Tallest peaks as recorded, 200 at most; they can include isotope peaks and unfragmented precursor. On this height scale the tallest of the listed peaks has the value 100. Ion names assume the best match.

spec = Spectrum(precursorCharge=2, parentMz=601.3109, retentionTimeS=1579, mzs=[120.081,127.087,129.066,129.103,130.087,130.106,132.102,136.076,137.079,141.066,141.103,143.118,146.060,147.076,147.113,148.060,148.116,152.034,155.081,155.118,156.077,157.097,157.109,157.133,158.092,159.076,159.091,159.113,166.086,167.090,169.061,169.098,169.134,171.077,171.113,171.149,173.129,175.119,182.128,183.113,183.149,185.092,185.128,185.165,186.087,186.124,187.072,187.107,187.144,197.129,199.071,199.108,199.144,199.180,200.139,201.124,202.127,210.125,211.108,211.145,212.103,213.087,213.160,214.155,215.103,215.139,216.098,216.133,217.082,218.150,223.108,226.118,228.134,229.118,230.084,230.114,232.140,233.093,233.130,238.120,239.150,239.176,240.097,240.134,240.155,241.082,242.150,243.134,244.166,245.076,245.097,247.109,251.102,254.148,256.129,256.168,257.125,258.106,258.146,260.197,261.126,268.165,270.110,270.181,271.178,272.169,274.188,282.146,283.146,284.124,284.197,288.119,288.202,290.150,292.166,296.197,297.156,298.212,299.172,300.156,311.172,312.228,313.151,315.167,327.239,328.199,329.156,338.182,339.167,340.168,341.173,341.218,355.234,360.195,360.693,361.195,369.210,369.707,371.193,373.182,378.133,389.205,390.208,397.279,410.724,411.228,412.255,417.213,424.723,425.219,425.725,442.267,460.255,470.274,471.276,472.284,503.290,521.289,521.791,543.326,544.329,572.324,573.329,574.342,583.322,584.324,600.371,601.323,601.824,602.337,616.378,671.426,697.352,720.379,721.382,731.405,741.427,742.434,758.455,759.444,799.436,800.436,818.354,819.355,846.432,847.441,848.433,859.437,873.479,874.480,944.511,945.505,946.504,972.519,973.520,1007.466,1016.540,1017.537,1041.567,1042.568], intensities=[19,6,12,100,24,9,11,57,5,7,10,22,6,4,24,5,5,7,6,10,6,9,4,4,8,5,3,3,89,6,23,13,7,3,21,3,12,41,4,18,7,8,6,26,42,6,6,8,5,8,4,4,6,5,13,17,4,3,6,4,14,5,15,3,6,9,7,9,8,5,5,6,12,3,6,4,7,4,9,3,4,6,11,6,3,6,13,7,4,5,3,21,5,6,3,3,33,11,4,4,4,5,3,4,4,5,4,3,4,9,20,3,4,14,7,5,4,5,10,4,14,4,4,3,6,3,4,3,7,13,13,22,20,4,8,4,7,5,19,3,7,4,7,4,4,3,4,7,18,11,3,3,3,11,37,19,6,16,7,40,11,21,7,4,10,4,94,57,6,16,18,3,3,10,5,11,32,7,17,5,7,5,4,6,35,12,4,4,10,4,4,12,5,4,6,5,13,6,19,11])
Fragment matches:
175.119  y1
390.208  y3
503.290  y4
616.378  y5
731.405  y6
846.432  y7
945.505  y8
1016.540  y9
186.087  b2
257.125  b3
157.109  y1-H2O
373.182  y3-NH3
169.061  b2-NH3
240.097  b3-NH3
338.182  b4-H2O
339.167  b4-NH3
158.092  a2
847.441  y7 iso1
946.504  y8 iso1
1017.537  y9 iso1
Putative peptide: GQAVN[Deamidated]DLITNR
How sure: near certain, 99%
Runners-up: none close
Formula: C49H84N16O19 | Mass error: -2.2 ppm | Measured neutral mass: 1200.607 Da

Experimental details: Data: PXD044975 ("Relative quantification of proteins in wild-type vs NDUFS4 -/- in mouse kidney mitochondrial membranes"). Species sampled: Mus musculus. For digestion, trypsin was used. How were the spectra acquired? On Q Exactive HF, using HCD.